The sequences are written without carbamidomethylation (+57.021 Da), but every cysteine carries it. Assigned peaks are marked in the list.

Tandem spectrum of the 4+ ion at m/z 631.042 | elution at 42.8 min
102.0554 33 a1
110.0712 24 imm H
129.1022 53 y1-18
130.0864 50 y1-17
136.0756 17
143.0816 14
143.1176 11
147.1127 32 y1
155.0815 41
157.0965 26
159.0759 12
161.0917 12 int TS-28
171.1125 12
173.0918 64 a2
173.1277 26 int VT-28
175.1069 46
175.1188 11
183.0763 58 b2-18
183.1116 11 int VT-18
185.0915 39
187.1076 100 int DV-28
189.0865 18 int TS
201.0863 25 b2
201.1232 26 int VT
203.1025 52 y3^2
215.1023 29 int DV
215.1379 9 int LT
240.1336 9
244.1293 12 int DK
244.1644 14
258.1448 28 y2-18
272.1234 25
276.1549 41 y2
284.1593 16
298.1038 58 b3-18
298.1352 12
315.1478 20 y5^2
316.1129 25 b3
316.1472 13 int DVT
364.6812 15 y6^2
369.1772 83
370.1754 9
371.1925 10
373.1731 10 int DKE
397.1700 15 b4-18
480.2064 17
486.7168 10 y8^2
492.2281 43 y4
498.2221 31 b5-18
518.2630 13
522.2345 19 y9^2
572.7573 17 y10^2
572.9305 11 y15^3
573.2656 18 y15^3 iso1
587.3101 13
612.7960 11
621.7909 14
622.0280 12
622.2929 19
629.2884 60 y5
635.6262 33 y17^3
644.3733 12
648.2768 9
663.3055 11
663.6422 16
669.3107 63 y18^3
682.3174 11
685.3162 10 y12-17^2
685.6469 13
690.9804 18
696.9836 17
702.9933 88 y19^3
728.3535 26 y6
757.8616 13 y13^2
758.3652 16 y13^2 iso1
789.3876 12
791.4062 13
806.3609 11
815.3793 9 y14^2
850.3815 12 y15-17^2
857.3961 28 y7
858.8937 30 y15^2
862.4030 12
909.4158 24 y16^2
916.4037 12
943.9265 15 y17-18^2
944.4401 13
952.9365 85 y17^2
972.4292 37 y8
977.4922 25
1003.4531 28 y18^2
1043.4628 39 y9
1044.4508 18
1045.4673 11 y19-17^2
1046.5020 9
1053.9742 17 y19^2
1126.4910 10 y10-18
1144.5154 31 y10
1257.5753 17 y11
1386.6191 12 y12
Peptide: EADVTTSTSDKELTADEVHSEEK
Match confidence: very high, 99%
Chemical formula: C102H165N27O47; Theoretical neutral mass: 2520.1351 Da; Share of listed intensity explained: 70%; Protein: Uncharacterized protein (MARPO_0081s0068, A0A2R6WKH0); Organism: Marchantia polymorpha; Precursor neutral mass: 2520.139 Da; Order not shown by the fragments: E1-A2

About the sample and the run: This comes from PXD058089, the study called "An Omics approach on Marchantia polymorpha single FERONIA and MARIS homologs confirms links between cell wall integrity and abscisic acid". organism=Marchantia polymorpha. Sample details: run type: fraction series; material: thallus with rhizoids; pooled conditions: Tak-1, Tak-2, Mpfer-1, Mpmri-1; extract: strong cation exchange fractionation; fraction: SCX fraction 5. Proteins were subjected to digestion with trypsin. Instrument = Q Exactive Plus; fragmentation = HCD.